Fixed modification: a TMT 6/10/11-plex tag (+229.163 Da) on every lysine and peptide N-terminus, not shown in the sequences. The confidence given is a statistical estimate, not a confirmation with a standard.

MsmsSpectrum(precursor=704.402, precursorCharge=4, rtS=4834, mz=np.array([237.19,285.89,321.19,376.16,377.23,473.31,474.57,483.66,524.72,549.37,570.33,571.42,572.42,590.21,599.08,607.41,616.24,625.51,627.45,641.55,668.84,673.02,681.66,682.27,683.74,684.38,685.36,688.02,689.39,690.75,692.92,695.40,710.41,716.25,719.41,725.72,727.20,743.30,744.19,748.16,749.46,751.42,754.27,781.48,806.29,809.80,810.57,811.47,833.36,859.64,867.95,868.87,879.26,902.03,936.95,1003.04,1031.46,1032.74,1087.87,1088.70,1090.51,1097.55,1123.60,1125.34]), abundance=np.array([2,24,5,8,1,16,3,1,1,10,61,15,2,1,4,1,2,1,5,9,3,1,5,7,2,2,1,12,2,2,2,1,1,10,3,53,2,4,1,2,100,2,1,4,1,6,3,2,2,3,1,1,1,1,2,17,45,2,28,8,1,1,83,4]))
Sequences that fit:
1. PGLIGNANMVGLANLHAMGIAPPK | 99%
Molecular formula: C120[13C]8H214N32[15N]2O32S2; Explained intensity: 55%; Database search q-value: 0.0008; Source protein: U4/U6 small nuclear ribonucleoprotein Prp3 (PRPF3, O43395); Position in protein: 221-244; Taxon: Homo sapiens; Residues the ladder does not order: P1-M9, V10-L12, N14-A17
Fragment ions: y2++ at 237.19, y3++ at 285.89, y4++ at 321.19, y1 at 376.16, y1 13C at 377.23, y2 at 473.31, b9++ at 549.37, y3 at 570.33, y3 13C at 571.42, y4 at 641.55, b12++ at 684.38, y11++ at 689.39, b13++ at 719.41, y15++ at 859.64, b17++ at 936.95, b18++ at 1003.04, b19++ at 1031.46, b20++ at 1087.87, b21++ at 1123.60

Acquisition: Taxon: Homo sapiens. Sample details: material: nuclear lysate; extract: streptavidin enrichment of biotin-tagged chromatin proteins. Enzyme used for proteolysis: trypsin. The fragmentation method was CID, and the measurements were made on LTQ Orbitrap. Fragments were measured at unit resolution, so match them within 0.5 m/z.